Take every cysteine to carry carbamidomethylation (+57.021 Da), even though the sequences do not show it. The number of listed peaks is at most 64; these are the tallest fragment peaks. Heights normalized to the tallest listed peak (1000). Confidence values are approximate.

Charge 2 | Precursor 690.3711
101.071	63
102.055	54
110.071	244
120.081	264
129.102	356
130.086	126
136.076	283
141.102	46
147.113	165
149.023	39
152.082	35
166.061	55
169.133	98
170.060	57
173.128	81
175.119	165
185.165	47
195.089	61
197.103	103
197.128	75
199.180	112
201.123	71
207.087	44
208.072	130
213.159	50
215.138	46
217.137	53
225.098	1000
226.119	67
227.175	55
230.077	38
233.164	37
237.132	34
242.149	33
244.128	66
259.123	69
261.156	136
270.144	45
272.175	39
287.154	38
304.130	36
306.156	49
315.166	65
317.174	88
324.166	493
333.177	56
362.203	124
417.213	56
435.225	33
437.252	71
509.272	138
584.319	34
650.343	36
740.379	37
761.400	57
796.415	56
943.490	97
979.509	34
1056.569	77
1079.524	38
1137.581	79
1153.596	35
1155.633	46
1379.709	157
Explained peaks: imm. H = 110.071; imm. F = 120.081; y1-H2O = 129.102; y1-NH3 = 130.086; y1 = 147.113; internal SI-CO = 173.128; internal VL-CO = 185.165; a2 = 197.103; internal SI = 201.123; b2-H2O = 207.087; internal VL = 213.159; b2 = 225.098; internal HV = 237.132; y2-NH3 = 244.128; y2 = 261.156; b3-H2O = 306.156; b3 = 324.166; y3 = 362.203; internal LFSS = 435.225; b4 = 437.252; y4 = 509.272; b5 = 584.319; b7-H2O = 740.379; y7 = 796.415; y8 = 943.490; y9 = 1056.569; y10 = 1155.633
Proposed peptides: {"SHVLFSSIFTNK": 0.99}
Modified residues: none
Calculated mass: 1378.7245 Da
Precursor error: +2.3 ppm
Bond coverage: 8 of 11
Protein: Uncharacterized protein (A0A5K4FAK2)
Position in protein: 119-130
Species: Schistosoma mansoni

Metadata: The sample under study is from Schistosoma mansoni. The study maps the proteins of the esophagus and gut of adult Schistosoma mansoni to find vaccine candidates targeted by protective immunity. Dissected esophageal fragments and male heads were compared by shotgun proteomics with the posterior third of the male body, used as a reference proteome for relative quantification. Conditions of this sample: material: male head; time: adult, 45 days after mouse infection; sex: male. For digestion, trypsin was used.